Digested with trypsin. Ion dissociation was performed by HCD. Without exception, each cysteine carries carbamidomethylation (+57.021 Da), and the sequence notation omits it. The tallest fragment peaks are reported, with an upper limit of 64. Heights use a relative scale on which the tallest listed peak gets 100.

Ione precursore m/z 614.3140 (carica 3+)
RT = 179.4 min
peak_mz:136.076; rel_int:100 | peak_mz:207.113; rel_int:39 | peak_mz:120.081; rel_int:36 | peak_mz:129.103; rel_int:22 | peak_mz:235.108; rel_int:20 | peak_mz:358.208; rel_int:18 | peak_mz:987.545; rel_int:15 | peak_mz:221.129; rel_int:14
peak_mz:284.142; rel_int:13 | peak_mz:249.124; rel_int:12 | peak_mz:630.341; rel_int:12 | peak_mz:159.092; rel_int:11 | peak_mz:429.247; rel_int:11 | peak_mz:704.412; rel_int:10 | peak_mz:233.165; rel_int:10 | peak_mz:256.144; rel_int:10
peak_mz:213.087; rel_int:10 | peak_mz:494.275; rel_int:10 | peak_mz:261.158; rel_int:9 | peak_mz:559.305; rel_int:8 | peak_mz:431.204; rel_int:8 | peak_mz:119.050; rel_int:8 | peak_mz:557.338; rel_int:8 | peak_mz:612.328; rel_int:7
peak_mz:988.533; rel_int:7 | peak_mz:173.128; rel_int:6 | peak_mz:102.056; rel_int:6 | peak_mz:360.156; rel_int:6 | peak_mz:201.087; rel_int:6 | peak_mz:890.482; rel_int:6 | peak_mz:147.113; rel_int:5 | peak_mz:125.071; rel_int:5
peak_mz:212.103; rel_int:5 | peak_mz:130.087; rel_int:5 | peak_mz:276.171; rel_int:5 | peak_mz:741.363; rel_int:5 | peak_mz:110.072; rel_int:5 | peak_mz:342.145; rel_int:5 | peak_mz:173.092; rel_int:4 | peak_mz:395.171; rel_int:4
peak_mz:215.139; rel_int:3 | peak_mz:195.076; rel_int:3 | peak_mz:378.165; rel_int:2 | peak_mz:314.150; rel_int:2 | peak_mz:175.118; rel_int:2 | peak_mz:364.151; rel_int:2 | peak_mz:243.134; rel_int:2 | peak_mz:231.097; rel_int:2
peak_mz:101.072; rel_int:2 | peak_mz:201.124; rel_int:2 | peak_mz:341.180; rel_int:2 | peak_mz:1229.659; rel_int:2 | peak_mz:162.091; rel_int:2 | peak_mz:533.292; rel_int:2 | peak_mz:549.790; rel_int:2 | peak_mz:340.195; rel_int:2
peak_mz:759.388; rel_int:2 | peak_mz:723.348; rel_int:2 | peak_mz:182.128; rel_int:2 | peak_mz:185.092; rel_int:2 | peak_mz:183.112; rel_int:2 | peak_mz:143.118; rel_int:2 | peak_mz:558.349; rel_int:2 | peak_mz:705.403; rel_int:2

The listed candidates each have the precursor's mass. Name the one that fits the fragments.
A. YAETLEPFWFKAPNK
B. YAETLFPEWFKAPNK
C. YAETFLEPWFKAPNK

Answer: C, YAETFLEPWFKAPNK. b and y ions matched: 9 for A, 9 for B and 12 for C.

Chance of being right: 99%
Ion assignments:
immonium E	102.056
immonium F	120.081
y1-H2O+	129.103
y1-NH3+	130.087
immonium Y	136.076
y1+	147.113
immonium W	159.092
internal AE-CO	173.092
internal AE	201.087
a2+	207.113
internal PN	212.103
internal ET-H2O	213.087
internal LE-CO	215.139
internal TF-CO	221.129
internal ET	231.097
b2+	235.108
internal LE	243.134
internal TF	249.124
y2+	261.158
internal FK	276.171
y3-H2O+	340.195
y3-NH3+	341.180
y3+	358.208
internal ETF-H2O	360.156
b3+	364.151
internal ETF	378.165
y4+	429.247
y8++	494.275
internal WFKA	533.292
y9-H2O++	549.790
y5+	557.338
internal PWFK	559.305
internal PWFKA	630.341
y6+	704.412
y7+	890.482
y8+	987.545
y10+	1229.659